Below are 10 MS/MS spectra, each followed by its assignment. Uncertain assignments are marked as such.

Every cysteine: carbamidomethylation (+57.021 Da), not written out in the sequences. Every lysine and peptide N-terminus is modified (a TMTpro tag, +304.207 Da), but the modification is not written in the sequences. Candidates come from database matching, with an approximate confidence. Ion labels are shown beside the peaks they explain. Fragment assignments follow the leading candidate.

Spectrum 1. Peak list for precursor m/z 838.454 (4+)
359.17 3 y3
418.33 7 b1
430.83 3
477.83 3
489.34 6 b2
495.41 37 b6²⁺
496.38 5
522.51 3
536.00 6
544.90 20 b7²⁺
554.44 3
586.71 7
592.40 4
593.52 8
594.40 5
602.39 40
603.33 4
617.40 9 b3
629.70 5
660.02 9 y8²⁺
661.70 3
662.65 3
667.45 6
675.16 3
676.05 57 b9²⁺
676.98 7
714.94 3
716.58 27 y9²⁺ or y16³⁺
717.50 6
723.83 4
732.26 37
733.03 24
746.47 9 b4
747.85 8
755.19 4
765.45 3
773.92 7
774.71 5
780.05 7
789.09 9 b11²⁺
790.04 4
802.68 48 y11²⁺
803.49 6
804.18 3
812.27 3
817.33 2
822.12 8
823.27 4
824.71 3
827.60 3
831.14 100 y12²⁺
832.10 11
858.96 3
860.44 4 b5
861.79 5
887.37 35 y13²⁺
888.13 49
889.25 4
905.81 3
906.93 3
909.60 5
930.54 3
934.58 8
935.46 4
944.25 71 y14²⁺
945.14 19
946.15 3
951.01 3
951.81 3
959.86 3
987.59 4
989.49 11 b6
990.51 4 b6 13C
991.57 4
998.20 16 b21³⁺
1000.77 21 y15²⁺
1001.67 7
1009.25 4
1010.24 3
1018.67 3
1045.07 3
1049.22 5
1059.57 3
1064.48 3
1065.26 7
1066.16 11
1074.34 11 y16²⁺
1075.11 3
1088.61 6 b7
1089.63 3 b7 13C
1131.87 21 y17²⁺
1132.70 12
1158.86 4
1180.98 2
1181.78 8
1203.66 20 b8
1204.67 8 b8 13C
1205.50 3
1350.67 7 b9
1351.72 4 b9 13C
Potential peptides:
  LAQENEVDFILLGGDLFHENKPSR via the M+1 peak, probable, 90%
Matched intensity: 55% | Order not fixed by the main ion series: G14-L16, F17-K21, P22-R24

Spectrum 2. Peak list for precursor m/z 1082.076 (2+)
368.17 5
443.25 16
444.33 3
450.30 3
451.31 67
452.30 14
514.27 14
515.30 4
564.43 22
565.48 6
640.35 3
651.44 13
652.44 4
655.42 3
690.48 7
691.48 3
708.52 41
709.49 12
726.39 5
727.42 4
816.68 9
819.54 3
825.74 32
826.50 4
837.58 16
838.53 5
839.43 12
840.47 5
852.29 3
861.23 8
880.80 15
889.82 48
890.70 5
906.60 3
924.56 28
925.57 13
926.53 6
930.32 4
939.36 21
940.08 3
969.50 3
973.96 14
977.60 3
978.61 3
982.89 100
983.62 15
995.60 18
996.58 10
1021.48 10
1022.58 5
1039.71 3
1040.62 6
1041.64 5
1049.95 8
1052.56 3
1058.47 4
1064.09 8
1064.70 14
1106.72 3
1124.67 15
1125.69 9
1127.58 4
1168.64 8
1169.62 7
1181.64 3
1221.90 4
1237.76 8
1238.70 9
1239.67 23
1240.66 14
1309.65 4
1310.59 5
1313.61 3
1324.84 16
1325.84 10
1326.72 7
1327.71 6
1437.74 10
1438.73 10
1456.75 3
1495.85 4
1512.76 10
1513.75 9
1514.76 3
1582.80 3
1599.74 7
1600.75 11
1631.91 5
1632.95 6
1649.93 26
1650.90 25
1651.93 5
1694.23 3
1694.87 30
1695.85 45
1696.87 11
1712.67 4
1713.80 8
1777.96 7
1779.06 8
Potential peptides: no confident match

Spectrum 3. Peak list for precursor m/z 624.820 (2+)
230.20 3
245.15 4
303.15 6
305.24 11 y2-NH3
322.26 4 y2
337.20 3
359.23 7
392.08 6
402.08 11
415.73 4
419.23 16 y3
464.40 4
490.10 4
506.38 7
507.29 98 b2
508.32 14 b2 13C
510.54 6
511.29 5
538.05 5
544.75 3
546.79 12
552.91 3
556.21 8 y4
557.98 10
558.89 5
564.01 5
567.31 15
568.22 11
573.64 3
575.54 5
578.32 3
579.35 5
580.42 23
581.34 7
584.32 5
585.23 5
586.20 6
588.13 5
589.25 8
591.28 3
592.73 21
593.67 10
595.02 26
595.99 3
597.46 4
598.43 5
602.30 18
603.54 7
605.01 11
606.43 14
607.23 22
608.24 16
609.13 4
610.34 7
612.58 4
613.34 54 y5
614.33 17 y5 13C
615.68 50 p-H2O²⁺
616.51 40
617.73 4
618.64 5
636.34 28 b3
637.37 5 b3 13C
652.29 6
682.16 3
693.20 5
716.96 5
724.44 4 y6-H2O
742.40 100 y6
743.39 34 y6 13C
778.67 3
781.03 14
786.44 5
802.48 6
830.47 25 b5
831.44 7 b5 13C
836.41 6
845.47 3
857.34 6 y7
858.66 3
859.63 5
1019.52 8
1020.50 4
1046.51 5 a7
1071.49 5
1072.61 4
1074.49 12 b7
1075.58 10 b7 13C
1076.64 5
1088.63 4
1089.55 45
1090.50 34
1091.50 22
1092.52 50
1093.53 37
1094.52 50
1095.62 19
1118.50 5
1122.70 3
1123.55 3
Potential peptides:
  SDEGHPFR, probable, 90%
Matched intensity: 39% | Order not fixed by the main ion series: none

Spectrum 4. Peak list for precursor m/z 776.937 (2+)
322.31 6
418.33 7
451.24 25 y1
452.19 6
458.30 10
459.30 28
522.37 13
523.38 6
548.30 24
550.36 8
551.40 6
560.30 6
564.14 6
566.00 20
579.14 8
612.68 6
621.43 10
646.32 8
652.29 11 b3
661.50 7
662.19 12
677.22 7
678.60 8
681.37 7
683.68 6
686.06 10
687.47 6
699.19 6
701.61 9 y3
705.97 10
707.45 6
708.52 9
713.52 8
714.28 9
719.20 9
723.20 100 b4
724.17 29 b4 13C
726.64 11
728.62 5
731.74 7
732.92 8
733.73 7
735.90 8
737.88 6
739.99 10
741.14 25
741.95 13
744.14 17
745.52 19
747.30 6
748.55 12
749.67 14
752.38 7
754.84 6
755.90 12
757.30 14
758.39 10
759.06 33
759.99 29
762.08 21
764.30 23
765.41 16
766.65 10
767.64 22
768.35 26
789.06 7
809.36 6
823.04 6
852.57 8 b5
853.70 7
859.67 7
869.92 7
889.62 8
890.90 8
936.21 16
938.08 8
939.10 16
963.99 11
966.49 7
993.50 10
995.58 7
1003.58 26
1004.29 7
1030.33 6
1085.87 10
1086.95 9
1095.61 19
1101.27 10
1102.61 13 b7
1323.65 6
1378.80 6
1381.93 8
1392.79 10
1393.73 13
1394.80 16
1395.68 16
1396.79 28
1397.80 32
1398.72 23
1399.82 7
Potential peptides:
  M[+15.9949]AEAELHK, uncertain, 55%

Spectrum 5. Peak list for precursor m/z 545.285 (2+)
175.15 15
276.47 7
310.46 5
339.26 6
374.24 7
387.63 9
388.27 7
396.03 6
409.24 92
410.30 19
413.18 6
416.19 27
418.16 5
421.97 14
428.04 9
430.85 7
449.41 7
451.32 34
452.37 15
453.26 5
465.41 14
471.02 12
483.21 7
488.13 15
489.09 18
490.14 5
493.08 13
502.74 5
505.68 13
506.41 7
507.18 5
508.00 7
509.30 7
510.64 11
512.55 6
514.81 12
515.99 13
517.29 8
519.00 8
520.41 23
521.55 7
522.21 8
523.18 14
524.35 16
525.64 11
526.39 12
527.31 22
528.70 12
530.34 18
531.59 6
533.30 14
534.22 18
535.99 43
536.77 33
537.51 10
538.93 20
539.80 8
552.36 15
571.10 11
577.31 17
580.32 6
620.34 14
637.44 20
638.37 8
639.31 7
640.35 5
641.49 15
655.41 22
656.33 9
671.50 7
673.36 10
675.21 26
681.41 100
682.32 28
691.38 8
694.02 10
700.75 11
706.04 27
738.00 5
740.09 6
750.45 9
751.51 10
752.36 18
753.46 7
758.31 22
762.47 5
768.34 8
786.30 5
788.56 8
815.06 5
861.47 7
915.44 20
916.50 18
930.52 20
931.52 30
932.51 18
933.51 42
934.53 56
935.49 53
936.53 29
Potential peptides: no peptide assigned

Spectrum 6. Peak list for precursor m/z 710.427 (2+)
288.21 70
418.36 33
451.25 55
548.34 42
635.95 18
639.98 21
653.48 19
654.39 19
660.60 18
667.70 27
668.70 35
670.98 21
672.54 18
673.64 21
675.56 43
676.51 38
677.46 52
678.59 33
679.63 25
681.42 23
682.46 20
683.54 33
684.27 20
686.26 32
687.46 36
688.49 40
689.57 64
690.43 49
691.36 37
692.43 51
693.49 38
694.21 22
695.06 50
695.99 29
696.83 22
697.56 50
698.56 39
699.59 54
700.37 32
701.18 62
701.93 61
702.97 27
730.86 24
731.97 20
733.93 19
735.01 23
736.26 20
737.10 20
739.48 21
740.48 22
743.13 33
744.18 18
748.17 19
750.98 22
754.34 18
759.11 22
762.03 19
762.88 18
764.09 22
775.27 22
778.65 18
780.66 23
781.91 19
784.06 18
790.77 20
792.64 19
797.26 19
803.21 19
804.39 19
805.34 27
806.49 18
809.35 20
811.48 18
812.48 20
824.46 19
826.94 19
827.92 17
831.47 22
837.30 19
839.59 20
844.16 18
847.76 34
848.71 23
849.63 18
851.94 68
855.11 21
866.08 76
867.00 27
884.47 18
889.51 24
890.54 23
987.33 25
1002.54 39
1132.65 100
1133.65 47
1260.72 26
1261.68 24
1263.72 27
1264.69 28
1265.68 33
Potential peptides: unknown

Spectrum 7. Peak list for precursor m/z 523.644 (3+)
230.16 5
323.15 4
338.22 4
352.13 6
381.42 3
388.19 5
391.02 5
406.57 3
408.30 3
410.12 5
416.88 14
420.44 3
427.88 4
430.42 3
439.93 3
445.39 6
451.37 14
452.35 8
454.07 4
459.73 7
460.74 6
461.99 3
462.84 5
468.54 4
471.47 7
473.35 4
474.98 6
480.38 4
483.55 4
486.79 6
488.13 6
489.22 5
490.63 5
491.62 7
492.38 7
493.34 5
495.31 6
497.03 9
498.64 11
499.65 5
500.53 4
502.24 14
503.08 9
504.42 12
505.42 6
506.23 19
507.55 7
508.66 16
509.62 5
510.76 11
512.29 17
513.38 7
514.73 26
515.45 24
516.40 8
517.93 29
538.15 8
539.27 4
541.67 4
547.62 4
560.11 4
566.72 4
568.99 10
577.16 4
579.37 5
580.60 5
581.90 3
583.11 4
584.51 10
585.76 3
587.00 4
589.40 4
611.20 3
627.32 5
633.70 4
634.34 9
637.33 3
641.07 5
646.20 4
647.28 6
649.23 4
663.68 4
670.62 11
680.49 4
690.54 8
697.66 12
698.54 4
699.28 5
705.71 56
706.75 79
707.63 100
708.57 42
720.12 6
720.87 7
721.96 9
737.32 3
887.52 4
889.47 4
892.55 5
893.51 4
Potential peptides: unassigned

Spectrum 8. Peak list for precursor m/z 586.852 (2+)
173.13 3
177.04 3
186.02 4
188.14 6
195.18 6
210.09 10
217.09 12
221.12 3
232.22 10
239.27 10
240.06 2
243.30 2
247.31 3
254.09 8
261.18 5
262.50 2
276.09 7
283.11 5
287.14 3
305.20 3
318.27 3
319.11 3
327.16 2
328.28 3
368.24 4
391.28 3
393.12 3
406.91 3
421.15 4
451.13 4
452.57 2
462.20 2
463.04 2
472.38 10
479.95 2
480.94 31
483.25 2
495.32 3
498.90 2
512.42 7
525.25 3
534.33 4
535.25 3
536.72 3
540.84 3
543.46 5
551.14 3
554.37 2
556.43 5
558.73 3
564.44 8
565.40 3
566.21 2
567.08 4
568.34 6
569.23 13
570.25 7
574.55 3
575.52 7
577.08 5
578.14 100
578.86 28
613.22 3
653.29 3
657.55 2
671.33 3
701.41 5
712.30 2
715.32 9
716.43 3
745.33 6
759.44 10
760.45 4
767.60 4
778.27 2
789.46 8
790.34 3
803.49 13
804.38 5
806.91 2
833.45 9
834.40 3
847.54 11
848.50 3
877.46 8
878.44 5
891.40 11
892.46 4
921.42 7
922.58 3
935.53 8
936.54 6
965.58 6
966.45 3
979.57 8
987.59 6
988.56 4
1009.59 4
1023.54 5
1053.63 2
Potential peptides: no confident match

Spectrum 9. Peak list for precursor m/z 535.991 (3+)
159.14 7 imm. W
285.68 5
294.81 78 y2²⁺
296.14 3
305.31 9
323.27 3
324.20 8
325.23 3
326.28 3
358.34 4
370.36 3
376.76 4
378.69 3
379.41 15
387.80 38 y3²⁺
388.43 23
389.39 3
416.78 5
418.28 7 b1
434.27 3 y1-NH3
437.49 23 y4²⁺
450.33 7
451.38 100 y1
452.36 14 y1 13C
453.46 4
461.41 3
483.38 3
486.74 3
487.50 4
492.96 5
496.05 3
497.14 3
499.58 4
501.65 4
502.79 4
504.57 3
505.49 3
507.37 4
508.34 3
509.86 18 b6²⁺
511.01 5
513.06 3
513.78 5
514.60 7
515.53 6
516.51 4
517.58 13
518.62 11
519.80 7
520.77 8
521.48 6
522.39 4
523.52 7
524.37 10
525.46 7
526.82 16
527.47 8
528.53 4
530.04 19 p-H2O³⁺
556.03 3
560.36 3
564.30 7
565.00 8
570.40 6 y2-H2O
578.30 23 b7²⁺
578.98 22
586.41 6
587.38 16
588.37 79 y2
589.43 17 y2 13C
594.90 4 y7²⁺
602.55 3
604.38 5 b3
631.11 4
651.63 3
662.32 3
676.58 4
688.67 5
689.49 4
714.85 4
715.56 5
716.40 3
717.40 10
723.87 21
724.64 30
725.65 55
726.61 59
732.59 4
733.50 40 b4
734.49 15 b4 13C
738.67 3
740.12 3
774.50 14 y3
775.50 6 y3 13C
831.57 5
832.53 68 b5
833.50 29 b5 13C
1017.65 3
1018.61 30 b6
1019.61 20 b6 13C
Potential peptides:
  LVSEVWHK, probable, 95%
Matched intensity: 53% | Order not fixed by the main ion series: V2-S3

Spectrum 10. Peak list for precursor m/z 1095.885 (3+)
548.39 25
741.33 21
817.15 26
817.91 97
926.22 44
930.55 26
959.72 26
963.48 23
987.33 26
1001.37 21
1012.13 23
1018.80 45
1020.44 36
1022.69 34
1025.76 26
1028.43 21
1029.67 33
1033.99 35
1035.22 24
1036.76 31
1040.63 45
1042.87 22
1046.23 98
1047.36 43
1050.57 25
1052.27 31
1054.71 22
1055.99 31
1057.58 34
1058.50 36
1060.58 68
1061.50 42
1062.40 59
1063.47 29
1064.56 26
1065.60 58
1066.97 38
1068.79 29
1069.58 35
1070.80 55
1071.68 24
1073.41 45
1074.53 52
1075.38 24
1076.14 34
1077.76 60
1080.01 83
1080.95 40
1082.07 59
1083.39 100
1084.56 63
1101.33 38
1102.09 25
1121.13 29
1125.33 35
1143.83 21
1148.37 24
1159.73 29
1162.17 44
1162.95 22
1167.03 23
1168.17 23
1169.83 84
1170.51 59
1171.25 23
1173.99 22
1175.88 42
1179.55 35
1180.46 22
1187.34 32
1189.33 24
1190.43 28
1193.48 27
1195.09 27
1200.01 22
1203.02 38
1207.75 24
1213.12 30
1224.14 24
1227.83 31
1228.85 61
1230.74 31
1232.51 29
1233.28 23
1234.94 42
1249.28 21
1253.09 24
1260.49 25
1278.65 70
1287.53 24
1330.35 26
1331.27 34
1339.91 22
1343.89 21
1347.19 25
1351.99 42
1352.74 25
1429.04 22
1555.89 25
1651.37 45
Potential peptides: no reliable match

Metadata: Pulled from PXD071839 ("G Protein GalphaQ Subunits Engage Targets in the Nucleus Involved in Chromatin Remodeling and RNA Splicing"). Sample origin: Homo sapiens. Experimental condition: strain: HEK293A; material: cells; extract: streptavidin pulldown of biotinylated proteins; multiplexed conditions: Galphaq(Q209L)-TurboID, Galphaq(wild type)-TurboID, TurboID-CaaX control. For digestion, trypsin was used. Precursors were fragmented using CID; instrument: Orbitrap Fusion. Fragment m/z values are accurate only to about 0.5.